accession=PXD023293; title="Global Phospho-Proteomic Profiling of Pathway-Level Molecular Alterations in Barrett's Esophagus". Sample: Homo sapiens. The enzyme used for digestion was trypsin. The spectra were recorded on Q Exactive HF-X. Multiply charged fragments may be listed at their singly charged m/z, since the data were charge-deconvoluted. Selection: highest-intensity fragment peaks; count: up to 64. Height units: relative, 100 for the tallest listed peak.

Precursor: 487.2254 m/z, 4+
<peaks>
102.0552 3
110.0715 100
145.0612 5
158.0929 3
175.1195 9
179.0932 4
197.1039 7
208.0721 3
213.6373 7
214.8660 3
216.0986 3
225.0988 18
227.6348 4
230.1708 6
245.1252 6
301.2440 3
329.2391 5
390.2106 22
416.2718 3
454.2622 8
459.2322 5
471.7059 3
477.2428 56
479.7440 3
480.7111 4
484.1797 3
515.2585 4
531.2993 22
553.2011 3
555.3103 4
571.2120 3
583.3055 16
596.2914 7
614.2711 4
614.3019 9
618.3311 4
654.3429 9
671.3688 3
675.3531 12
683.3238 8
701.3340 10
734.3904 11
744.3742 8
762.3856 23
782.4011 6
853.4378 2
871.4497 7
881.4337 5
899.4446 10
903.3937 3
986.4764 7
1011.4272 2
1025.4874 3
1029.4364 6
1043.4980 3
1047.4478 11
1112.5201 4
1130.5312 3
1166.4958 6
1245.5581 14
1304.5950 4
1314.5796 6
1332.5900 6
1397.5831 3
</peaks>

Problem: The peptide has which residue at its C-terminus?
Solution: R, that is, arginine.

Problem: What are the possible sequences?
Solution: {"[TMT6plex]-VSDSGSHSGSDSHSGASR": 0.99}

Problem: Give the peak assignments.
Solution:
imm H 110.0715
y5 477.2428
b6 762.3856
b3 531.2993
y4 390.2106
internal SH 225.0988
b11 1245.5581
b5 675.3531
a6 734.3904
y11 1047.4478
y7 701.3340
b7 899.4446
y1 175.1195
y6 614.3019
y7-18 683.3238
b6-18 744.3742
a7 871.4497
b8 986.4764
internal SH-28 197.1039
y6-18 596.2914
b12-18 1314.5796
tag ion 230.1708
b12 1332.5900
y11-18 1029.4364
y12-18 1166.4958
y2-17 245.1252
b1 329.2391
b7-18 881.4337
y5-18 459.2322
internal SG 145.0612
y10(2+) 480.7111
b4 618.3311
b11-18(2+) 614.2711
a12 1304.5950
b10-18 1112.5201
y10-18(2+) 471.7059
b9-18 1025.4874
y1-17 158.0929
b9 1043.4980
y9 903.3937
b10 1130.5312
b2 416.2718
a1 301.2440
internal SGA 216.0986
y15-18 1397.5831

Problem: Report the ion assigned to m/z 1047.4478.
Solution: The ion at m/z 1047.4478 is y11, corresponding to the last 11 residues (SGSDSHSGASR), charge 1+.

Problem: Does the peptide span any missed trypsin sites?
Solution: None.

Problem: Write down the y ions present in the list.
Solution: y1, y4, y5, y6, y7, y9, y10 and y11.